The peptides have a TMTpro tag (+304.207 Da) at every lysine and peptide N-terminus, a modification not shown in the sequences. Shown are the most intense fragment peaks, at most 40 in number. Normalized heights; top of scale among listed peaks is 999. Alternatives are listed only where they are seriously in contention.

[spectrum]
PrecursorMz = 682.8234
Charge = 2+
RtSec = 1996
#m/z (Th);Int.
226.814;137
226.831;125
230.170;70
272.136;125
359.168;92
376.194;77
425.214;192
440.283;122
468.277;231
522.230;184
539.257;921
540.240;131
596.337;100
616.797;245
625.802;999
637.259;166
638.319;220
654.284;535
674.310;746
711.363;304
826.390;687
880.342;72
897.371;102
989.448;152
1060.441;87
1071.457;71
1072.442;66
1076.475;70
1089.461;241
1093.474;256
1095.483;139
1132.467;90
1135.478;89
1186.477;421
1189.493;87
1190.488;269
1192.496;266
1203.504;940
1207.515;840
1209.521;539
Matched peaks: y4 539.257 | prec-NH3++ 674.310 | b4 826.390 | y5 654.284 | b3 711.363 | b7++ 616.797 | b1 468.277 | y4-NH3 522.230 | y5-NH3 637.259 | b5 989.448 | y2-NH3 272.136 | a1 440.283 | y7 897.371 | b2 596.337 | y3-NH3 359.168 | y3 376.194 | y7-NH3 880.342
First choice: YQDDYSRN - 0.99
Modifications: only the fixed ones | Calculated monoisotopic mass: 1363.6329 Da | Precursor error: -0.5 ppm | Explained intensity: 43% | Bond coverage: 6 of 7 | Protein's organism: Bdellovibrio bacteriovorus | Observed mass: 1363.632 Da | Residues whose order the peaks leave open: S6-R7

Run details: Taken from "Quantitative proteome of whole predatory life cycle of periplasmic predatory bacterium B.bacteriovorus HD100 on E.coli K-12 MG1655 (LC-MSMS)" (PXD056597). Source species: Bdellovibrio bacteriovorus HD100. Digest: trypsin. MS used: Orbitrap Fusion Lumos.